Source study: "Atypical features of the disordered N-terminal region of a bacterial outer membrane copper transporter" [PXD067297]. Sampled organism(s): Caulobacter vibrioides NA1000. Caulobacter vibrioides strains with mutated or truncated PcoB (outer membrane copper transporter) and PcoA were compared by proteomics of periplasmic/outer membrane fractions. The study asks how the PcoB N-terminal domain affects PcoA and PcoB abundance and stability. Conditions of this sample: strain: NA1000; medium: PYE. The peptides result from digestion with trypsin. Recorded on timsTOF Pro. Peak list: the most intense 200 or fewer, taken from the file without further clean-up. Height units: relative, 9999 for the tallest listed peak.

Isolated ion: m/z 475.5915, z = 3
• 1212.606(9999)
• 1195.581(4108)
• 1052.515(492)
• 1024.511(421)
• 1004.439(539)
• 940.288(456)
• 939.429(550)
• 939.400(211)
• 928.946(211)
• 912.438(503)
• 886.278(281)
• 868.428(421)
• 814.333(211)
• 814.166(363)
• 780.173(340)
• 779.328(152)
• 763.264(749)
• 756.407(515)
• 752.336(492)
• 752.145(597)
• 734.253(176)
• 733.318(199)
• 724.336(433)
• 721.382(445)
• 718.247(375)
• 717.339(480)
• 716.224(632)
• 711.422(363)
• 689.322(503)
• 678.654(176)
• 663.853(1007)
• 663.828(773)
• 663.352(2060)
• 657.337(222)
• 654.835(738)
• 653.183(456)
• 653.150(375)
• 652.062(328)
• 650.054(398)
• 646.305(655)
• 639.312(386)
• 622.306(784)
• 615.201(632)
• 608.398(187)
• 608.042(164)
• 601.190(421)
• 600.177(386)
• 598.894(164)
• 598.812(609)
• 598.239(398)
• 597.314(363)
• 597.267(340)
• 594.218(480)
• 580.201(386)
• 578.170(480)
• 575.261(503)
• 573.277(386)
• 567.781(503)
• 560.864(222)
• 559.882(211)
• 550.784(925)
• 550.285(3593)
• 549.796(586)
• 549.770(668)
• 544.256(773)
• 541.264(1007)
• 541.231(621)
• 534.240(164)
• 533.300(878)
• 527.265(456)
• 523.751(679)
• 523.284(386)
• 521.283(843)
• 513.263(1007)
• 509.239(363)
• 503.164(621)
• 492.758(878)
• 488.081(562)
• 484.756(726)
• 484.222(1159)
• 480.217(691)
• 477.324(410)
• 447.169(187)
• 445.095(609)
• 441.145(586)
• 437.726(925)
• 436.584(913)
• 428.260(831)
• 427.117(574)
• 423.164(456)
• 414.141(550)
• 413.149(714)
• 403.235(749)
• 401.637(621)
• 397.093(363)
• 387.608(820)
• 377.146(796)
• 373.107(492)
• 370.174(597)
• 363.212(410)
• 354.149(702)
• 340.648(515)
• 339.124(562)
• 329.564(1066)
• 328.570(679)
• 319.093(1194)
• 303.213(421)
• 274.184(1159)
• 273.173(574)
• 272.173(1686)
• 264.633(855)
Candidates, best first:
#1 VLNGGPNVRDEVR (99%)
Modifications: none; Monoisotopic mass: 1423.7532 Da; Precursor mass error: -0.4 ppm; Backbone bonds with an ion: 7 of 12; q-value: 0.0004; Protein match: SalR-family ligand-binding transcriptional regulator (CCNA_01829, A0A0H3C973); Taxon: Caulobacter vibrioides; Order not shown by the fragments: P6-D10, V12-R13
Assigned peaks:
| m/z | ion |
|---|---|
| 1212.606 | y11+ |
| 1195.581 | y11-NH3+ |
| 663.352 | y12++ |
| 274.184 | y2+ |
| 541.264 | y10-NH3++ |
| 663.853 | y12++ 13C |
| 492.758 | y8++ |
| 521.283 | y9++ |
| 403.235 | y3+ |
| 654.835 | y12-NH3++ |
| 549.796 | y10++ |
| 756.407 | y6-NH3+ |
| 567.781 | b11-NH3++ |
| 1024.511 | y9-NH3+ |
| 657.337 | y5-NH3+ |